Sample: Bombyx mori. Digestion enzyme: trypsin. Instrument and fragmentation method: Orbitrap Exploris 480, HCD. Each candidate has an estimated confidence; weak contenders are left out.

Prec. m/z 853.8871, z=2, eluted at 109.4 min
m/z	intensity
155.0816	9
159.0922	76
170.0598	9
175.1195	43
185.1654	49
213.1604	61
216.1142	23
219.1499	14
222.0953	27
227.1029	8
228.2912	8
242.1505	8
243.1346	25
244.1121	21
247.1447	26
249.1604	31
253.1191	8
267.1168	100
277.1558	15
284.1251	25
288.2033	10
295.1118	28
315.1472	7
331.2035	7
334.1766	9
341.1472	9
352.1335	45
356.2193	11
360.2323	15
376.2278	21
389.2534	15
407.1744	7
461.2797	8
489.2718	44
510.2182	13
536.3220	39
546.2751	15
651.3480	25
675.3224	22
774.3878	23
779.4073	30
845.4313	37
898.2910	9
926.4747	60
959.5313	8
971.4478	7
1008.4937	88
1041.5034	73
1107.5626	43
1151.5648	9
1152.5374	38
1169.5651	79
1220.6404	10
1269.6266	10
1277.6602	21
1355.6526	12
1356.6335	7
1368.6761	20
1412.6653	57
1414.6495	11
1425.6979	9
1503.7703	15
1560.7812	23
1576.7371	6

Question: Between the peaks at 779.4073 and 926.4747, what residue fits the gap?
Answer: Measured gap 147.0674 versus residue mass 147.0684: a match to phenylalanine (F).

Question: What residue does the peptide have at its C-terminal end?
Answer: That is arginine (R).

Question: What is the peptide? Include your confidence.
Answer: MYGWQDFQDFTLR
Certainty: 99%
Other possibilities: none

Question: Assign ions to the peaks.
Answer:
175.1195 → y(1) +R
288.2033 → y(2) +L
389.2534 → y(3) +T
536.3220 → y(4) +F
651.3480 → y(5) +D
779.4073 → y(6) +Q
926.4747 → y(7) +F
1041.5034 → y(8) +D
1169.5651 → y(9) +Q
1355.6526 → y(10) +W
1412.6653 → y(11) +G
295.1118 → b(2) +MY
352.1335 → b(3) +G
1152.5374 → y(9)-NH3
267.1168 → a(2)
315.1472 → WQ internal
407.1744 → YGW internal
159.0922 → imm. W

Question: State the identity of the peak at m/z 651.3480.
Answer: Peak at m/z 651.3480, assigned y(5): the last 5 residues (DFTLR), charge 1+.

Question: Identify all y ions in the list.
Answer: y1, y2, y3, y4, y5, y6, y7, y8, y9, y10 and y11.

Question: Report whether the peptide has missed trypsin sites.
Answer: Count: 0.

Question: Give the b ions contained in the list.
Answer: b2 and b3.